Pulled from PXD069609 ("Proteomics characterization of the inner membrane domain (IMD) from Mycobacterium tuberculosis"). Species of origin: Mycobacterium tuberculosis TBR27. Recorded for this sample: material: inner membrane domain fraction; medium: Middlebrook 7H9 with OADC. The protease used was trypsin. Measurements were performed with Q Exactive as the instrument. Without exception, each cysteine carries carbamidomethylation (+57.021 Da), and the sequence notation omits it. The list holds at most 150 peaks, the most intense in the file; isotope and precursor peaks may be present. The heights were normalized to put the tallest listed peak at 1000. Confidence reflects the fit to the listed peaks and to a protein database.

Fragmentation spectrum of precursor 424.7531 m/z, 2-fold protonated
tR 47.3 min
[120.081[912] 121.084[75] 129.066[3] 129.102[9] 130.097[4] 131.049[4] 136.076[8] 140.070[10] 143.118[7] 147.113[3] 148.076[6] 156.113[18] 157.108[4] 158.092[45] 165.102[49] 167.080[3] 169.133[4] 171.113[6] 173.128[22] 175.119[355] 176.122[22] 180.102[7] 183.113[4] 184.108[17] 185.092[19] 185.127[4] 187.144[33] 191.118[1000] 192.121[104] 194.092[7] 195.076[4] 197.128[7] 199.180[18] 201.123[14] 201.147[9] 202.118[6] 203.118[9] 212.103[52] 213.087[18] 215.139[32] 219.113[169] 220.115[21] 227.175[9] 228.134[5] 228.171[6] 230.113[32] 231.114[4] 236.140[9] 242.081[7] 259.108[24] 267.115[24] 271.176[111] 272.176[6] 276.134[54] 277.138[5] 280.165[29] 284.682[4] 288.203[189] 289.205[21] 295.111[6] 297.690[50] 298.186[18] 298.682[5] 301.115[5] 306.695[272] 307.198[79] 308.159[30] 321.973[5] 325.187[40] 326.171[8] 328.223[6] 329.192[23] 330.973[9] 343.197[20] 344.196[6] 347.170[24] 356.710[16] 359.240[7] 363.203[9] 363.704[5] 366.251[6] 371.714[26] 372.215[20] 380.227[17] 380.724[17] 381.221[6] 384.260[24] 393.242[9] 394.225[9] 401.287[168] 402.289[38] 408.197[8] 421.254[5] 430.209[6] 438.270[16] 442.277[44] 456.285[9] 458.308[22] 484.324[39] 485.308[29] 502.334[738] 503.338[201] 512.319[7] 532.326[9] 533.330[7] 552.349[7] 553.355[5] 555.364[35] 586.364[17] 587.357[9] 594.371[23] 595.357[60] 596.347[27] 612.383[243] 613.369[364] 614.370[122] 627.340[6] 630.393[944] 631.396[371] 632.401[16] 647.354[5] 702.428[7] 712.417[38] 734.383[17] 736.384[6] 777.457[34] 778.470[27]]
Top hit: AFQTLLR
Reliability: 0.99
Modifications: none
Monoisotopic mass: 847.4916 Da
Mass error: +0.1 ppm
Explained intensity: 87%
Bond coverage: 6 of 6
Precursor neutral mass: 847.492 Da
Assignments: 120.081 [F immonium]; 121.084 [F immonium isotope]; 157.108 [y1-H2O]; 158.092 [y1-NH3]; 175.119 [y1]; 176.122 [y1 isotope]; 187.144 [internal TL-CO]; 191.118 [a2]; 192.121 [a2 isotope]; 197.128 [internal TL-H2O]; 199.180 [internal LL-CO]; 202.118 [internal QT-CO]; 212.103 [internal QT-H2O]; 215.139 [internal TL]; 219.113 [b2]; 220.115 [b2 isotope]; 227.175 [internal LL]; 230.113 [internal QT]; 231.114 [internal QT isotope]; 271.176 [y2-NH3]; 272.176 [y2-NH3 isotope]; 276.134 [internal FQ]; 277.138 [internal FQ isotope]; 288.203 [y2]; 289.205 [y2 isotope]; 306.695 [y5-H2O^2]; 307.198 [y5-H2O^2 isotope]; 325.187 [internal QTL-H2O]; 328.223 [internal TLL]; 343.197 [internal QTL]; 344.196 [internal QTL isotope]; 347.170 [b3]; 380.227 [y6-H2O^2]; 380.724 [y6-NH3^2]; 381.221 [y6-NH3^2 isotope]; 384.260 [y3-NH3]; 401.287 [y3]; 402.289 [y3 isotope]; 430.209 [b4-H2O]; 456.285 [internal QTLL]; 484.324 [y4-H2O]; 485.308 [y4-NH3]; 502.334 [y4]; 503.338 [y4 isotope]; 612.383 [y5-H2O]; 613.369 [y5-NH3]; 614.370 [y5-NH3 isotope]; 630.393 [y5]; 631.396 [y5 isotope]; 632.401 [y5 2nd isotope]; 777.457 [y6]; 778.470 [y6 isotope]